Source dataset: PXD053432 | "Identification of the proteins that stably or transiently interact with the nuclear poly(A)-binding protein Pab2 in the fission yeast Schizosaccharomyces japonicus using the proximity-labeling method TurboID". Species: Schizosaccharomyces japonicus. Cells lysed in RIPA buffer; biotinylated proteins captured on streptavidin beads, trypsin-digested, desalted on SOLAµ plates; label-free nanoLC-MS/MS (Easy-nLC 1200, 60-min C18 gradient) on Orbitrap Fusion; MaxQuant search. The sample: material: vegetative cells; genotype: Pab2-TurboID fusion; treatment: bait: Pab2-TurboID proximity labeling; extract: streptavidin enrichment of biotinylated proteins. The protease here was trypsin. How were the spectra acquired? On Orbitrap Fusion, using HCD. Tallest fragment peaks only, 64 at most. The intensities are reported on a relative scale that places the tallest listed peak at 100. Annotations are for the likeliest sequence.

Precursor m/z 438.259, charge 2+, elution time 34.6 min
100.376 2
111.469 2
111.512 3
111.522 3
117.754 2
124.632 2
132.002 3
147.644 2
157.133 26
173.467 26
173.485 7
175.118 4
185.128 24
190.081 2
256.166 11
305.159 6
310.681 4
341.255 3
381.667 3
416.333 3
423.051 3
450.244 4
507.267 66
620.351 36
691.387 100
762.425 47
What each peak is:
ion	m/z
y1	175.118
y3	450.244
y4	507.267
y5	620.351
y5^2	310.681
y6	691.387
y7	762.425
b2	185.128
b3	256.166
y2-17	305.159
a2	157.133
Rank 1: LAALGQFR
Chance of being right: 99%
Mods: none; Elemental formula: C40H66N12O10; Explained intensity: 83%; Backbone bonds with an ion: 6 of 7; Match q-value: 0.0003; Source protein: Transketolase (tkt1, B6K5F9); Protein positions: 457-464; Taxon: Schizosaccharomyces japonicus; Observed mass: 874.503 Da